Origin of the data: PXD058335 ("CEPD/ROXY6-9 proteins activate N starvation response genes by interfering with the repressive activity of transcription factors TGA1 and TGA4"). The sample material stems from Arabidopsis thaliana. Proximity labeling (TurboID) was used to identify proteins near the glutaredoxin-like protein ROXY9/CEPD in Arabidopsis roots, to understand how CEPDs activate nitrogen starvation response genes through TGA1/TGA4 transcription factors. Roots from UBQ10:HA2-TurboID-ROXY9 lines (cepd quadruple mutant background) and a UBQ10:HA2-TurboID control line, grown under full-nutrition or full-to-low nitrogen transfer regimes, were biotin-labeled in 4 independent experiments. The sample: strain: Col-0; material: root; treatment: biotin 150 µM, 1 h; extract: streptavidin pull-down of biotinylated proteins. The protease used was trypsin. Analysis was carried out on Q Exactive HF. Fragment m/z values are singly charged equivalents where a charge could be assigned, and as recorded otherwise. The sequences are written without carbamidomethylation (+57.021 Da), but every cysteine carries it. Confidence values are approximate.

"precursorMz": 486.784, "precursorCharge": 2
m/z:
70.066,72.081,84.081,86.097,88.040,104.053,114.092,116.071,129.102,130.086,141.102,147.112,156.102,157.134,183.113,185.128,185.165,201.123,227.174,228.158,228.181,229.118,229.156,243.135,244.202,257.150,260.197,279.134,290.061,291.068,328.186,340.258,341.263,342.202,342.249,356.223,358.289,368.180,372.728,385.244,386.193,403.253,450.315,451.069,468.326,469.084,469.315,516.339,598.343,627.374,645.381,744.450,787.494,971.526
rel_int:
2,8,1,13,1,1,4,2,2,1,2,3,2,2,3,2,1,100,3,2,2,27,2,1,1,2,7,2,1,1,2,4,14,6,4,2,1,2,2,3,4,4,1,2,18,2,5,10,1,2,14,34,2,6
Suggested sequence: DIVELE[Methyl]LK
Estimated probability: 0.90
Mods: methylation on E6
Elemental formula: C44H77N9O15
Calculated monoisotopic mass: 971.5539 Da
Matched intensity: 72%
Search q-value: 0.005
Neutral mass: 971.553 Da
Stretches of unproven order: D1-I2
Assignments:
- 72.08: imm. V
- 84.08: imm. K-NH3
- 86.10: imm. L/I
- 88.04: a1
- 129.10: y1-H2O
- 130.09: y1-NH3
- 147.11: y1
- 201.12: a2
- 229.12: b2
- 229.16: LE[Methyl]-CO internal
- 243.14: EL internal
- 257.15: LE[Methyl] internal
- 260.20: y2
- 328.19: b3
- 342.20: IVE internal
- 368.18: ELE[Methyl]-H2O internal
- 372.73: y6++
- 385.24: y3-H2O
- 386.19: ELE[Methyl] internal
- 403.25: y3
- 516.34: y4
- 627.37: y5-H2O
- 645.38: y5
- 744.45: y6